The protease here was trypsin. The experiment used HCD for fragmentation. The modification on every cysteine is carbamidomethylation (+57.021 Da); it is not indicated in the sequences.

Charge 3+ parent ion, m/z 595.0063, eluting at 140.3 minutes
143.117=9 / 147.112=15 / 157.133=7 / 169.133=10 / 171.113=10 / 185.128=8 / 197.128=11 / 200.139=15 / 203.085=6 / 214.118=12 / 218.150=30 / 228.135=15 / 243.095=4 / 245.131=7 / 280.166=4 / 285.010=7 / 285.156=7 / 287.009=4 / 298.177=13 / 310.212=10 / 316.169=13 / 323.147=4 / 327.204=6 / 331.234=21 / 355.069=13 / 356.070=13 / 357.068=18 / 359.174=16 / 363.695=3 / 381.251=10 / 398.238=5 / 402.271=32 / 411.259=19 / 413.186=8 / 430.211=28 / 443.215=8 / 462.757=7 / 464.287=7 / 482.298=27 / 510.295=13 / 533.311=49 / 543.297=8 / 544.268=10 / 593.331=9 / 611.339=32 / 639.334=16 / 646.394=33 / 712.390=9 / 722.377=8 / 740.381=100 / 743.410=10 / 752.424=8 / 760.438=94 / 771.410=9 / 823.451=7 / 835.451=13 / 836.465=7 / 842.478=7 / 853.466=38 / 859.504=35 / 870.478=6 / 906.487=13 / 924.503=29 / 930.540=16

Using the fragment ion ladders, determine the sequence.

Converting the precursor at m/z 595.0063 (3+) to neutral mass gives 1781.997 Da.

y series read C-terminus first; origin at water plus a proton (19.018):
y1 147.112: +128.094 = K
y2 218.150: +71.038 = A
y3 331.234: +113.084 = L/I
y4 402.271: +71.037 = A
y5 533.311: +131.040 = M
y6 646.394: +113.083 = L/I
y7 760.438: +114.044 = N
y8 859.504: +99.066 = V
y9 930.540: +71.036 = A
Between the last y ion and the whole peptide (MH+): 852.46 = a gap, not read here

b series, N-terminal residue first, counted from a proton (1.007):
b? 298.177: +297.170 = a gap, not read here
b? 411.259: +113.082 = L/I
b? 482.298: +71.039 = A
b? 611.339: +129.041 = E
b? 740.381: +129.042 = E
b? 853.466: +113.085 = L/I
b? 924.503: +71.037 = A

Combined: (297.170 Da)LAEELAVNLMALAK. These steps give only the mass of each gap. Each L may be isoleucine.

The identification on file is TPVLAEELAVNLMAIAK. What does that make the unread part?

297.170 Da is TPV, whose residues add up to 297.169.
Whole peptide: calculated 1781.996 Da, measured 1781.997.

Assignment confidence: confident
Ion assignments:
b7 740.381
y7 760.438
y5 533.311
b8 853.466
y8 859.504
y6 646.394
b6 611.339
y4 402.271
y2 218.150
b9 924.503
int(NLMA) 430.211
b5 482.298
y3 331.234
b4 411.259
y9 930.540
int(NLM) 359.174
int(PVLAEE) 639.334
y2-H2O 200.139
int(NL) 228.135
y1 147.112
int(LMA) 316.169
b3 298.177
b8-H2O 835.451
int(PVLAE) 510.295
b9-H2O 906.487
int(VN) 214.118
int(PV) 197.128
int(PVL) 310.212
int(PVLA) 381.251
a2 171.113
int(PV-CO) 169.133
a7 712.390
b6-H2O 593.331
int(LAEE) 443.215
b7-H2O 722.377
int(LA) 185.128
int(AVN) 285.156
b5-H2O 464.287
y8-NH3 842.478
int(LM) 245.131
int(LA-CO) 157.133
int(VNL) 327.204
int(MA) 203.085
int(LAVN) 398.238
b3-H2O 280.166